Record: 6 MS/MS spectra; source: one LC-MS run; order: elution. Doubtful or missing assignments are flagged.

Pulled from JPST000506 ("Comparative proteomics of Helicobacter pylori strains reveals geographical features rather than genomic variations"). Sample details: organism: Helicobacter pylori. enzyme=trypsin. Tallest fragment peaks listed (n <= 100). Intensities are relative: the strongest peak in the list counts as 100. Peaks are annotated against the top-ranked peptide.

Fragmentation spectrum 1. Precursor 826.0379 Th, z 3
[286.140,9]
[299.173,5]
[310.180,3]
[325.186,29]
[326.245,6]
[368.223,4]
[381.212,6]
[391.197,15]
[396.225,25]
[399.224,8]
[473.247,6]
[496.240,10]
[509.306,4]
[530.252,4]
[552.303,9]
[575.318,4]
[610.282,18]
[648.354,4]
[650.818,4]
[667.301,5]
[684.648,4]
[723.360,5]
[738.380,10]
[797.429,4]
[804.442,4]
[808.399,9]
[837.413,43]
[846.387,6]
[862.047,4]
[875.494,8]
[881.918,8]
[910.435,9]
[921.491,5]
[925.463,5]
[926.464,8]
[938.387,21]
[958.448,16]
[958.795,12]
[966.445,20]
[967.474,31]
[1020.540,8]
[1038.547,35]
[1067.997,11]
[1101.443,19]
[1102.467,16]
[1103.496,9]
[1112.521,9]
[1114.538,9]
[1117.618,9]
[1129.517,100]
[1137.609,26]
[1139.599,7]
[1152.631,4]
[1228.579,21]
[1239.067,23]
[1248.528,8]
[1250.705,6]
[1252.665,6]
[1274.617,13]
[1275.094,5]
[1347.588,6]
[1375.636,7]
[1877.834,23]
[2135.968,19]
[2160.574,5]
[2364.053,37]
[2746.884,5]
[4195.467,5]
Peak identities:
- y2 +YK, 310.180
- y3 +A, 381.212
- y4 +D, 496.240
- y5 +N, 610.282
- y6 +L, 723.360
- y7 +N, 837.413
- y8 +E, 966.445
- y9 +Y, 1129.517
- y10 +V, 1228.579
- y11 +F, 1375.636
- b3 +IQG, 299.173
- b8, 938.387
- b9 +Y, 1101.443
- b10 +F, 1248.528
- b11 +V, 1347.588
Proposed peptides:
1) IQGFDDDFYFVYENLNDAYK [99%]

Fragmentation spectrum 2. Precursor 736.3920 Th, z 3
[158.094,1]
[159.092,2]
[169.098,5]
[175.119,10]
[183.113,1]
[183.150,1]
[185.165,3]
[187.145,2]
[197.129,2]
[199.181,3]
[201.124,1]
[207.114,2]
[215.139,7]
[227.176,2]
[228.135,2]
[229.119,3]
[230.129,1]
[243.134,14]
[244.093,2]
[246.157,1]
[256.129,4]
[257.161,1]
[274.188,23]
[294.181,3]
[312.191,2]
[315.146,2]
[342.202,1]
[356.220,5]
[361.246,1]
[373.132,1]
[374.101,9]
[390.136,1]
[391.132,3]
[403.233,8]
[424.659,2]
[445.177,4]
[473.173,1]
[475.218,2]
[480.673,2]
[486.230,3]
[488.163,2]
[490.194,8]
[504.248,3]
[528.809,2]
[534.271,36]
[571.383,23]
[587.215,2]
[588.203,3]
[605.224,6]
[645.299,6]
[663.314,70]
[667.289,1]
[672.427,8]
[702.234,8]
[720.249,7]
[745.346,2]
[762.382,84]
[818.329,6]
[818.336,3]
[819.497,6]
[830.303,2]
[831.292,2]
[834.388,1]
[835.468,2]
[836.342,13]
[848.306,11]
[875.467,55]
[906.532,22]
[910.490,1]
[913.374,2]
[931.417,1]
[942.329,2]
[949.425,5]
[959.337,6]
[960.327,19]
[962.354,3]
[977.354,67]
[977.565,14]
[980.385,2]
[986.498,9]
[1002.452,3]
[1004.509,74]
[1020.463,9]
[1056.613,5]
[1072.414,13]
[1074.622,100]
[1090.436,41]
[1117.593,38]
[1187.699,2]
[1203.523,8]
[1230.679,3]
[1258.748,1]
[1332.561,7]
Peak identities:
- y3 +TLK, 361.246
- y5 +PL, 571.383
- y6 +T, 672.427
- y7 +F, 819.497
- y8 +S, 906.532
- y9 +A, 977.565
- y10 +P, 1074.622
- y11 +L, 1187.699
- y12 +A, 1258.748
- b3 +WAG, 315.146
- b8, 836.342
- b9 +L, 949.425
- b10 +A, 1020.463
- y10-H2O, 1056.613
- y10-H2O++, 528.809
- b8-H2O, 818.329
- b9-H2O, 931.417
- b10-H2O, 1002.452
- a2, 230.129
- internal PAS, 256.129
- internal TPL-H2O, 294.181
- internal TPL, 312.191
- internal PASFT, 504.248
- imm. W, 159.092
Proposed peptides:
1) WAGMMSTALALPASFTPLTLK [50%]
2) WAGMMSATLALPASFTPLTLK [50%]
Different peptides fit this precursor.
Probably co-isolated: QDM(+15.99)VDDQELLELVEMEVR (3+), giving y1 175.119, b2 244.093, y2 274.188, y3 403.233, b4 490.194, y4 534.271, b5 605.224, y5 663.314, b6 720.249, y6 762.382, b7 848.306, y7 875.467, b8 977.354, y8 1004.509, b9 1090.436, y9 1117.593, b10 1203.523, y10 1230.679, b11 1332.561

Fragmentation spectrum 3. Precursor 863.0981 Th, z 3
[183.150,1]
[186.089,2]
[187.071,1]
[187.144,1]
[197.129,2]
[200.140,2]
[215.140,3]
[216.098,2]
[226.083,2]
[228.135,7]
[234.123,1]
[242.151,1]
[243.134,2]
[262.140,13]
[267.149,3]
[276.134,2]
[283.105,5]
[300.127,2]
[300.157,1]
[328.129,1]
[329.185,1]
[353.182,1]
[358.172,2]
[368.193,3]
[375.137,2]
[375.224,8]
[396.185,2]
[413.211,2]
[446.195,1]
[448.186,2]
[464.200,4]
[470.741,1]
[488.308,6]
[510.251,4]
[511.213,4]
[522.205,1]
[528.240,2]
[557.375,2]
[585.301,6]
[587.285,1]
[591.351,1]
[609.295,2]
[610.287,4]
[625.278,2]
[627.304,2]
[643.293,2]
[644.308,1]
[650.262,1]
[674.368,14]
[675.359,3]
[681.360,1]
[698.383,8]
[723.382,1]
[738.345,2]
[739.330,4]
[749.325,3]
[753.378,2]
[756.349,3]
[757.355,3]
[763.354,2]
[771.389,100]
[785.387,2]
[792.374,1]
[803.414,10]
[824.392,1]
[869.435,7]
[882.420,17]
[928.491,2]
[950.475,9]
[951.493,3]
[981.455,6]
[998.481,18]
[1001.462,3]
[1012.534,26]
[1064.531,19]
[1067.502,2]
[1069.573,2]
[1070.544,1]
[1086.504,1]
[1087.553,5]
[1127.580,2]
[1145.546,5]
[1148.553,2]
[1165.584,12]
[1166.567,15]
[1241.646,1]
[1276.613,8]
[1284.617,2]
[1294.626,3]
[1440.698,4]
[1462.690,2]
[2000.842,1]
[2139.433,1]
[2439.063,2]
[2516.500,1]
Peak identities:
- y2 +DK, 262.140
- y4 +SD, 464.200
- y7 +PPI, 771.389
- y9 +IQ, 1012.534
- b2 +IN, 228.135
- b3 +T, 329.185
- b5 +QQ, 585.301
- b6 +I, 698.383
- y7-H2O, 753.378
- y8-NH3, 882.420
- b6-NH3, 681.360
- a2, 200.140
- internal NT, 216.098
- internal QI, 242.151
- internal TQQ, 358.172
- internal MEN, 375.137
- internal QDFM, 522.205
Proposed peptides:
1) INTQQIQDFMENIIQPPISDDK [85%]
Probably co-isolated: QGNLDVELEFFQTNFEGEIIDK (3+), giving b2 186.089, y3 375.224, y4 488.308, b5 528.240, b7 756.349, y7 803.414, b8 869.435, b9 998.481, y9 1064.531, b10 1145.546, y10 1165.584, y12 1440.698

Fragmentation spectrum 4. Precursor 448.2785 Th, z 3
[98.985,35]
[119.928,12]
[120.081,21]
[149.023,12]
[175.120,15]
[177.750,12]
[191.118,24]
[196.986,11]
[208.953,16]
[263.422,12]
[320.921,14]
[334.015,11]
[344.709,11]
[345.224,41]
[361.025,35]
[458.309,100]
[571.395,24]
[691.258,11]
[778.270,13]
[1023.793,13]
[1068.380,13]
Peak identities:
- y1 +R, 175.120
- y3 +AV, 345.224
- y4 +I, 458.309
- y5 +L, 571.395
- a2, 191.118
- imm. F, 120.081
Proposed peptides:
1) AFNVLNILIAVR [90%]

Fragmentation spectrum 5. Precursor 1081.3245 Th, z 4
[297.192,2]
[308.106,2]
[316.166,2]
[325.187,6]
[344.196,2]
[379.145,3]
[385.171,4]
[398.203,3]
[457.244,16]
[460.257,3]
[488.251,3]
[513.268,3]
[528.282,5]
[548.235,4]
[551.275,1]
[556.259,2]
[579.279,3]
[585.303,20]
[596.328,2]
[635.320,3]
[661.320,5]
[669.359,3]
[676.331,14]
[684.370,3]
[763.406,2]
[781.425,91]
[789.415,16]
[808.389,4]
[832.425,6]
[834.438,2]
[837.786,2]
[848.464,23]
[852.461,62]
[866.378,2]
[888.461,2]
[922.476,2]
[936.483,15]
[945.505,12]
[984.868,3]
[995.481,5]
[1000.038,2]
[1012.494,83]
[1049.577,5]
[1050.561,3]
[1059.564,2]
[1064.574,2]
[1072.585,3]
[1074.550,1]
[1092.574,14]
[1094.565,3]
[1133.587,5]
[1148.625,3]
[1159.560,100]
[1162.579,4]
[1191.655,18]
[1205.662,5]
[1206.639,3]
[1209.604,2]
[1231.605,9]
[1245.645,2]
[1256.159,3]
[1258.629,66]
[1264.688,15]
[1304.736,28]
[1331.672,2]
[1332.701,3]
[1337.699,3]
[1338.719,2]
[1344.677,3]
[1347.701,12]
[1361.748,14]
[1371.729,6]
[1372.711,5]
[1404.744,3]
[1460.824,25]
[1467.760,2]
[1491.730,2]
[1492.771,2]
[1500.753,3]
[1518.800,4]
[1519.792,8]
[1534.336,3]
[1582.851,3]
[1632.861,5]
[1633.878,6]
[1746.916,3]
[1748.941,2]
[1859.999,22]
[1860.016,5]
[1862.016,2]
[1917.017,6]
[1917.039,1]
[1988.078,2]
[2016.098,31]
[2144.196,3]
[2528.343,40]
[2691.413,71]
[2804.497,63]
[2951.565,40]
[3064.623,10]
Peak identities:
- y3 +YFK, 457.244
- y4 +A, 528.282
- y5 +G, 585.303
- y6 +V, 684.370
- y7 +P, 781.425
- y8 +A, 852.461
- y9 +C(+57.02), 1012.494
- y10 +F, 1159.560
- y11 +V, 1258.629
- y12 +I, 1371.729
- y13 +F, 1518.800
- y39++++, 1059.564
- b6, 579.279
- b8 +LR, 848.464
- b9 +P, 945.505
- b10 +F, 1092.574
- b11 +V, 1191.655
- b11++, 596.328
- b12 +I, 1304.736
- b13 +G, 1361.748
- b14 +V, 1460.824
- b16 +GD, 1632.861
- b17 +N, 1746.916
- b18 +L, 1859.999
- b19 +G, 1917.017
- b20 +V, 2016.098
- b21 +K, 2144.196
- b21++, 1072.585
- b25, 2528.343
- b25++, 1264.688
- b26 +Y, 2691.413
- b27 +L, 2804.497
- b28 +F, 2951.565
- b29 +I, 3064.623
- y28-H2O++, 1500.753
- b5-H2O, 398.203
- b20-NH3++, 1000.038
- b25-NH3++, 1256.159
- b26-NH3++, 1337.699
- b28-NH3++, 1467.760
- internal KPA, 297.192
- internal FC(+57.02), 308.106
- internal APVG, 325.187
- internal PFV, 344.196
- internal FC(+57.02)A, 379.145
- internal PASE, 385.171
- internal PVGAY, 488.251
- internal PASEY, 548.235
- internal PVGAYF, 635.320
- internal PASEYL, 661.320
- b16 isotope, 1633.878
Proposed peptides:
1) SGASLYLRPFVIGVGDNLGVKPASEYLFIVFC(+57.02)APVGAYFK [99%]

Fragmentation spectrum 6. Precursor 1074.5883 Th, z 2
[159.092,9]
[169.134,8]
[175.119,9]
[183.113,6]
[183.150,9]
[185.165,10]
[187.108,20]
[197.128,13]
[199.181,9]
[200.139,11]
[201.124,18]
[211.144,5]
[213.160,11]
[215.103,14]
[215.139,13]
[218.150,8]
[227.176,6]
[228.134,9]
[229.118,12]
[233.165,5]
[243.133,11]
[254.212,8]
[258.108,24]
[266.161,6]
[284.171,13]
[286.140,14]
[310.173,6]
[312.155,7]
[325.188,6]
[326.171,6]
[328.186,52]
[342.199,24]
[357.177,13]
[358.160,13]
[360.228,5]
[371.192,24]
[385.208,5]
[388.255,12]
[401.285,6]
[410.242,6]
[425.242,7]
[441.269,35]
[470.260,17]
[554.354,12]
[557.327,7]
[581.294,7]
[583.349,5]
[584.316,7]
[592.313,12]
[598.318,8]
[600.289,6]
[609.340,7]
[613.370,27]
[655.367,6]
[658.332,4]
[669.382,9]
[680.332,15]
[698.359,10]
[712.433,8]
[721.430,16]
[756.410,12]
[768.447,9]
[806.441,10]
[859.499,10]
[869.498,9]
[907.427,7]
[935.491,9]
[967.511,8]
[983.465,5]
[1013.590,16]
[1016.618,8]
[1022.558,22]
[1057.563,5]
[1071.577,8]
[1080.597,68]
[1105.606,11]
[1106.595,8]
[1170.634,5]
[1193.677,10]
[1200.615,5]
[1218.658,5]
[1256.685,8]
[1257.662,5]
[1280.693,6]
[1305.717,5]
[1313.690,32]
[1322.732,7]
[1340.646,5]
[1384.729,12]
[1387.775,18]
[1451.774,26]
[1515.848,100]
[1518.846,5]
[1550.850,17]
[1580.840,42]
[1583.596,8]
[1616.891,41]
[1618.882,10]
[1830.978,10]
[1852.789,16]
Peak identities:
- y2 +AK, 218.150
- y4 +GI, 388.255
- y7 +SFV, 721.430
- y9 +M(+15.99)V, 967.511
- y10 +L, 1080.597
- y11 +L, 1193.677
- y12 +E, 1322.732
- y13 +E, 1451.774
- y14 +V, 1550.850
- b4, 371.192
- b6 +NL, 598.318
- y2-H2O, 200.139
- y2-NH3, 201.124
- y12-NH3, 1305.717
- y13-CH4SO, 1387.775
- b6-NH3, 581.294
Proposed peptides:
1) ALGENLVEELLM(+15.99)VSFVGIAK [50%]
2) ALGENLVEELLM(+15.99)VSFVGLAK [50%]
I/L variants: identical fragment masses.